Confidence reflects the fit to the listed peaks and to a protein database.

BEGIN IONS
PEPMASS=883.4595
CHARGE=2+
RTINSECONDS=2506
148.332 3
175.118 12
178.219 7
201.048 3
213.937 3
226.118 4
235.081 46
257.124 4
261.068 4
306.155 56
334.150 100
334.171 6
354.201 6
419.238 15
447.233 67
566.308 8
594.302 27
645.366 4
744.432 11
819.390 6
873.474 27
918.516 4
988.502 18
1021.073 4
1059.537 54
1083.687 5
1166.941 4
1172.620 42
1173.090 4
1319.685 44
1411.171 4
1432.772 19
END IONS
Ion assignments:
175.118 y1
235.081 b2
306.155 a3
334.150 b3
419.238 a4
447.233 b4
566.308 a5
594.302 b5
645.366 y6
744.432 y7
873.474 y8
988.502 y9
1059.537 y10
1172.620 y11
1319.685 y12
1432.772 y13
Candidate: HN[-17.0265]VLFIADEVQTGIAR
Assignment confidence: leaning, 75%
Measured neutral mass: 1764.904 Da

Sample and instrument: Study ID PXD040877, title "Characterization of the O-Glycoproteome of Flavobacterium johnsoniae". The sample under study is from Flavobacterium johnsoniae UW101. Experimental condition: strain: UW101; material: soluble fraction; extract: SDS-PAGE gel bands, trypsin digest. Proteins were proteolysed with trypsin. The measurements were made on Orbitrap Fusion Lumos.